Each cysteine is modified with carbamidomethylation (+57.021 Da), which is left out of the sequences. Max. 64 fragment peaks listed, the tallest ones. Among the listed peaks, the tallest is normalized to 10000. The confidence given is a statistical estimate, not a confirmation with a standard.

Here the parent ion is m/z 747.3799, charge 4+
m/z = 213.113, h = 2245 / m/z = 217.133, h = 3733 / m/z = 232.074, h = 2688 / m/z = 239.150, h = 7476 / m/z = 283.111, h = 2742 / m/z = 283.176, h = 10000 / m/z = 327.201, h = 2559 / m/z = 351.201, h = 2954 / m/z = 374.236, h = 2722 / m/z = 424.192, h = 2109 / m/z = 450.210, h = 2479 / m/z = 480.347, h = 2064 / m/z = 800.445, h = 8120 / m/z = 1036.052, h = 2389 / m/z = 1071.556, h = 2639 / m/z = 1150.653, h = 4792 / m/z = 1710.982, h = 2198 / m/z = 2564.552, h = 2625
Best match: ACPSHQPDISSGLELPFPPGVPTLDNIK (0.60)
Ions assigned:
b2: 232.074
internal PPGV: 351.201
y3: 374.236
internal PSHQ: 450.210
y7: 800.445
y11: 1150.653

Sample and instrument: Sampled organism(s): Homo sapiens. Experimental condition: material: cerebrospinal fluid. Digested with trypsin. Spectra were acquired on Q Exactive. The software merged each recognised isotope cluster into one peak at charge 1.